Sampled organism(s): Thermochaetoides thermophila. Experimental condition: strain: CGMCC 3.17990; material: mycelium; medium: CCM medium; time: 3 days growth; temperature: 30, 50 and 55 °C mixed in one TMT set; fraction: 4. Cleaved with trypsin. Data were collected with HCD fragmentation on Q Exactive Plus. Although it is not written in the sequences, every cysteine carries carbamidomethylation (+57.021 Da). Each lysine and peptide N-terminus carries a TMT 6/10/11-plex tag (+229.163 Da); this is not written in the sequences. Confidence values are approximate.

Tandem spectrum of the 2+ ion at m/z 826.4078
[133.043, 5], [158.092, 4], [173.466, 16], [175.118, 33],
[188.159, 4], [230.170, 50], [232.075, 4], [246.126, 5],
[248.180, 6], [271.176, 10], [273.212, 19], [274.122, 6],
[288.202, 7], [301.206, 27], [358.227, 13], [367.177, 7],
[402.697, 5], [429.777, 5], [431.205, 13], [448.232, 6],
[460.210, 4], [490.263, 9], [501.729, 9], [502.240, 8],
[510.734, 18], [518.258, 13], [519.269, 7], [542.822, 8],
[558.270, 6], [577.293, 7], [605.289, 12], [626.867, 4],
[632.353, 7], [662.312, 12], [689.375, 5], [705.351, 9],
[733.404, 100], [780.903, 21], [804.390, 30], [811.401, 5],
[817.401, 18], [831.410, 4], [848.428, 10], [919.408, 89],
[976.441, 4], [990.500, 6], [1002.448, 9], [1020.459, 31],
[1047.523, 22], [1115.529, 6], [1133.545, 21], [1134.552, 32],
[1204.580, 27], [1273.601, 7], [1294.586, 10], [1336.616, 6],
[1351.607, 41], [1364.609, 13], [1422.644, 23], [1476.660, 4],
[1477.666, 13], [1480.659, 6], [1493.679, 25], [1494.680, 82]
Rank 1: AGCSGAADTLACLR (prob. 0.99)
Mods: only the fixed ones; Monoisotopic mass: 1650.8021 Da; Intensity explained: 71%; Bond coverage: 12 of 13; Protein: Carboxylic ester hydrolase (CTHT_0020750, G0S3E7); Taxon: Chaetomium thermophilum; Order not fixed by the main ion series: none
Peak assignments:
mz,ion
733.404,y6
919.408,b8
230.170,whole tag
1351.607,y13
175.118,y1
1134.552,y11
1020.459,b9
804.390,b7
301.206,b1
1204.580,b11
1047.523,y10
1133.545,b10
273.212,a1
817.401,parent-H2O++
431.205,y3-NH3
358.227,b2
518.258,b3
1364.609,b12
662.312,b5
605.289,b4
271.176,y2-NH3
1294.586,y12
848.428,y7
1002.448,b9-H2O
490.263,a3
502.240,y4-NH3
288.202,y2
519.269,y4
577.293,a4
632.353,y5
990.500,y9
274.122,int CL
1336.616,a12
1115.529,b10-H2O
448.232,y3
133.043,imm C(cam)
246.126,int CL-CO
232.075,int AC
158.092,y1-NH3